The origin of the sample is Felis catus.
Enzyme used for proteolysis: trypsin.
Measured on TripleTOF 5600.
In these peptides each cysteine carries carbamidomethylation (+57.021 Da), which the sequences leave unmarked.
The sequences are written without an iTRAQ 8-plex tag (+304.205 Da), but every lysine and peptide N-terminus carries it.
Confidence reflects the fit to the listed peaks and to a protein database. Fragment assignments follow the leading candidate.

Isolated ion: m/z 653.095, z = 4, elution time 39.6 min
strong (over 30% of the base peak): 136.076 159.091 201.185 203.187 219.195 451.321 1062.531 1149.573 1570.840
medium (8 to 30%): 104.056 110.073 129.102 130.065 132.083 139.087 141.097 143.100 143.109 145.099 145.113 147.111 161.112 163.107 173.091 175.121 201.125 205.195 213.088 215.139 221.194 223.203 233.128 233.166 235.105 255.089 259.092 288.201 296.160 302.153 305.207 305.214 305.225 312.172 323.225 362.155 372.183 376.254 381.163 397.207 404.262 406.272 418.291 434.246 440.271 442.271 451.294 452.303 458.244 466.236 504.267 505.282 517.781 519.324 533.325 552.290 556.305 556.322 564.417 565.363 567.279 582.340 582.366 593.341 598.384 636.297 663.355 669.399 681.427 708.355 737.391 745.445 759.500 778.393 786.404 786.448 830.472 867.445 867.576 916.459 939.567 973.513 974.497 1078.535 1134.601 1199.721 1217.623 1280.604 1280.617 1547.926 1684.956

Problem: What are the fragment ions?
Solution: {"451.32": "y1 +K", "582.37": "y2 +M", "681.43": "y3 +V", "442.27": "b1 +H", "556.32": "b2 +N", "669.40": "b3 +I", "466.24": "b5^2 +M(+15.99)D", "1078.54": "b6 +F", "1149.57": "b7 +A", "1280.60": "b8 +M", "110.07": "Imm-H", "136.08": "Imm-Y", "305.21": "whole tag"}

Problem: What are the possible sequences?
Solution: HNIM(+15.99)DFAMPYFIQVMK (95%)

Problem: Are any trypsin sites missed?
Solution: No missed sites.

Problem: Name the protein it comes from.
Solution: Clathrin heavy chain (CLTC, A0ABI7Z5T9), residues 1589 to 1604.